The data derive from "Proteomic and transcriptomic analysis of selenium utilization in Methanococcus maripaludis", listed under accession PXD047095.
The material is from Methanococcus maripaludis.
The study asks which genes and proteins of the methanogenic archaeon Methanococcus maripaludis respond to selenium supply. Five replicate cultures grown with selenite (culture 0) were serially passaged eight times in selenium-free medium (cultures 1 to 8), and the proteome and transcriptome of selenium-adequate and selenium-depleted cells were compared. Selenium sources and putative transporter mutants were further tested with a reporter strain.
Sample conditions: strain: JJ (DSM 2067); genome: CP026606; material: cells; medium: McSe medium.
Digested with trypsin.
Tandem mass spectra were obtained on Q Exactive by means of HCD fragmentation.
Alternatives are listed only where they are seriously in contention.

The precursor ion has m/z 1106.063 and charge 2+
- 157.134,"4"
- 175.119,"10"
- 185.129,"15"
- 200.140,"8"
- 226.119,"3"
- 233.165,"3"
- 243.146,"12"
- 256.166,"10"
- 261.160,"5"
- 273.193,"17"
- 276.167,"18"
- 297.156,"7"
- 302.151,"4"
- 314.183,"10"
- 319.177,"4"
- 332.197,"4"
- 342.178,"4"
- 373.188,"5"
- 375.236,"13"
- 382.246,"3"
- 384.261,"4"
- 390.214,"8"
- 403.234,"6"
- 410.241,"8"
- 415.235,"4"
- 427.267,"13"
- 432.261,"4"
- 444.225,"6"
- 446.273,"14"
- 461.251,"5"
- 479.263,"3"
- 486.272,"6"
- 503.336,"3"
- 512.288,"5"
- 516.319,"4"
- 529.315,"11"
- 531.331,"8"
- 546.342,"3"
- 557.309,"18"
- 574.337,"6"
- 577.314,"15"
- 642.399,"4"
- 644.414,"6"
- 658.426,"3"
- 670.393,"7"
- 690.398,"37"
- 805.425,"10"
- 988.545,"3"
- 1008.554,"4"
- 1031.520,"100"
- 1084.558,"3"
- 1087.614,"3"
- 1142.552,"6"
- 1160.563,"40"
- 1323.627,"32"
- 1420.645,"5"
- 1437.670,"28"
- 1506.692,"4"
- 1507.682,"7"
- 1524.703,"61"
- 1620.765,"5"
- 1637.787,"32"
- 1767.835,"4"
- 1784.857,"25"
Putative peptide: LAAK(carb)FLSNYEPEDIMAVTR
Match confidence: very likely
Molecular formula: C98H155N25O31S
Share of listed intensity explained: 81%
Cleavages seen: 16 of 18
From protein: Small ribosomal subunit protein uS2 (rps2, Q6LZG2)
Location: 55-73
Species: Methanococcus maripaludis
Observed mass: 2210.111 Da
Stretches of unproven order: L1-A2, P11-E12
Ions assigned: 157.13 -> a2, 175.12 -> y1, 185.13 -> b2, 233.17 -> int(FL-CO), 243.15 -> int(AK(carb)), 256.17 -> b3, 261.16 -> int(FL), 276.17 -> y2, 314.18 -> int(AAK(carb)), 319.18 -> int(K(carb)F), 375.24 -> y3, 390.21 -> int(AK(carb)F), 410.24 -> b4-NH3, 415.24 -> int(IMAV), 427.27 -> b4, 432.26 -> int(K(carb)FL), 446.27 -> y4, 461.25 -> int(AAK(carb)F), 546.34 -> a5, 557.31 -> b5-NH3, 574.34 -> b5, 577.31 -> y5, 670.39 -> b6-NH3, 690.40 -> y6, 805.43 -> y7, 1031.52 -> y9, 1142.55 -> y10-H2O, 1160.56 -> y10, 1323.63 -> y11, 1420.65 -> y12-NH3, 1437.67 -> y12, 1506.69 -> y13-H2O, 1507.68 -> y13-NH3, 1524.70 -> y13, 1620.77 -> y14-NH3, 1637.79 -> y14, 1767.84 -> y15-NH3, 1784.86 -> y15